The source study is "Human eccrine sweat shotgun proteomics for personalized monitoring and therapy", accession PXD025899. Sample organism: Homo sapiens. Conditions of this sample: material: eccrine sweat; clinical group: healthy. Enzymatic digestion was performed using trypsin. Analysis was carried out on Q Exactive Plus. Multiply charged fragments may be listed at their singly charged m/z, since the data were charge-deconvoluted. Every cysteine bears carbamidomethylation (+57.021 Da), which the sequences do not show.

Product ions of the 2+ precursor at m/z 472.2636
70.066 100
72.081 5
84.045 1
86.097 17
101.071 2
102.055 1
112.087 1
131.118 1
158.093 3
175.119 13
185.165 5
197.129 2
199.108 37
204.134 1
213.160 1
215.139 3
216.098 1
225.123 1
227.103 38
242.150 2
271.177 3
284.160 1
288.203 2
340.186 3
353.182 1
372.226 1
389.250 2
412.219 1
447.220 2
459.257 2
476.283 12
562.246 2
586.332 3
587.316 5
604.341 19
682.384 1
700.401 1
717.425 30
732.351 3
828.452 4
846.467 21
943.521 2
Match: PEIQSTLR
Match confidence: 99%
Modifications: none; Formula: C40H70N12O14; Mass error: -0.8 ppm; Share of listed intensity explained: 93%; Protein match: Caspase-14 (CASP14, P31944); Location: 229-236; Taxon: Homo sapiens; Neutral mass: 942.513 Da; Specificity: one end was not made by the enzyme
Fragment matches: 70.07 [P immonium]; 227.10 [b(2)]; 199.11 [a(2)]; 717.43 [y(6)]; 846.47 [y(7)]; 604.34 [y(5)]; 86.10 [L/I immonium]; 175.12 [y(1)]; 476.28 [y(4)]; 587.32 [y(5)-NH3]; 828.45 [y(7)-H2O]; 340.19 [b(3)]; 586.33 [y(5)-H2O]; 271.18 [y(2)-NH3]; 215.14 [internal TL]; 158.09 [y(1)-NH3]; 242.15 [internal IQ]; 101.07 [Q immonium]; 389.25 [y(3)]; 288.20 [y(2)]; 459.26 [y(4)-NH3]; 943.52 [p]; 197.13 [internal TL-H2O]; 102.06 [E immonium]; 700.40 [y(6)-NH3]; 372.23 [y(3)-NH3]; 84.05 [E-H2O immonium]; 112.09 [R-NH3 immonium]; 216.10 [internal QS]